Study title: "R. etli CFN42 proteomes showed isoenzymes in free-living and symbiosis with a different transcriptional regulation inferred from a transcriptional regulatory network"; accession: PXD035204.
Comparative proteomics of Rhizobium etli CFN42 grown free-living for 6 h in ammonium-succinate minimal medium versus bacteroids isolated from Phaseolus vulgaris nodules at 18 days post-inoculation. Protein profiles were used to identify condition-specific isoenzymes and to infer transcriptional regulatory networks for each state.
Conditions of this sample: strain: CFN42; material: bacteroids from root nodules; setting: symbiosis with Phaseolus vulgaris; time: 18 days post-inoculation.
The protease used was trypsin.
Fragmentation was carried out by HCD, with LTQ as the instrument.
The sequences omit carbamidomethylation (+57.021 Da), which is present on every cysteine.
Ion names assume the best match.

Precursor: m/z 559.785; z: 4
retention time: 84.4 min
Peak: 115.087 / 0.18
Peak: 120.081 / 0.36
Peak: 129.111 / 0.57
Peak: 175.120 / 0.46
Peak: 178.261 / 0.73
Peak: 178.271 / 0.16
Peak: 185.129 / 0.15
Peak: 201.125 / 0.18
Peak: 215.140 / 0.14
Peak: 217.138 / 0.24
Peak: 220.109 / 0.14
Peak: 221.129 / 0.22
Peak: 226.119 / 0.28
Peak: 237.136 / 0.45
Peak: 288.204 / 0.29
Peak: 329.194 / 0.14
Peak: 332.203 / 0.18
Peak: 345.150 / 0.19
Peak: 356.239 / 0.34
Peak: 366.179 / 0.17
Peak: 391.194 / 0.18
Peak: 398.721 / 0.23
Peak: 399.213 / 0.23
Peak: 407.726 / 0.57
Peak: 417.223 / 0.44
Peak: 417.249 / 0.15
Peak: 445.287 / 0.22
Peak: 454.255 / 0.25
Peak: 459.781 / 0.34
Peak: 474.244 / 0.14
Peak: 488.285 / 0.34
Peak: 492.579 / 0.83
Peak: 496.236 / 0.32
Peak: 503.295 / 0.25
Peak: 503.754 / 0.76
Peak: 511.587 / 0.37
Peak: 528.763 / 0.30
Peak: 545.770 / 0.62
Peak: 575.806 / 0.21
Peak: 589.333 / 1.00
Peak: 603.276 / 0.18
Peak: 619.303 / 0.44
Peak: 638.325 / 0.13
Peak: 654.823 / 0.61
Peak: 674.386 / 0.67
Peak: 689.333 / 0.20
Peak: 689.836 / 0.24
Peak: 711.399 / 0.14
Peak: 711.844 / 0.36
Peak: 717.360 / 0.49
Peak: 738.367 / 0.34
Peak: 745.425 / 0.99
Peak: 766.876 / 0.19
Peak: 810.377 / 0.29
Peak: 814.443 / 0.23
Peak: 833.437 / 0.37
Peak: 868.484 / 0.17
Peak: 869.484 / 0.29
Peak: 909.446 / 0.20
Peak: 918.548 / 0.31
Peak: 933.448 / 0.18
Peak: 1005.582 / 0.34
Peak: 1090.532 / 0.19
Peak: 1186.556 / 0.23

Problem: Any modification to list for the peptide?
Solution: Negative.

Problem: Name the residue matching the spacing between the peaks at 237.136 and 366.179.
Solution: The step is 129.043; glutamate (E) has residue mass 129.043 and matches it.

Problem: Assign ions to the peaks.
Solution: 175.120: y1 | 288.204: y2 | 417.249: y3 | 488.285: y4 | 589.333: y5 | 814.443: y7 | 407.726: y7 2+ | 237.136: b2 | 366.179: b3 | 496.236: b9 2+ | 1090.532: b10 | 545.770: b10 2+ | 619.303: b11 2+ | 654.823: b12 2+ | 711.844: b13 2+ | 398.721: y7-H2O 2+ | 399.213: y7-NH3 2+ | 120.081: Imm-F

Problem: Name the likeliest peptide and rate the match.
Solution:
  VHEAGRPEDVFANPQTAELR | 99%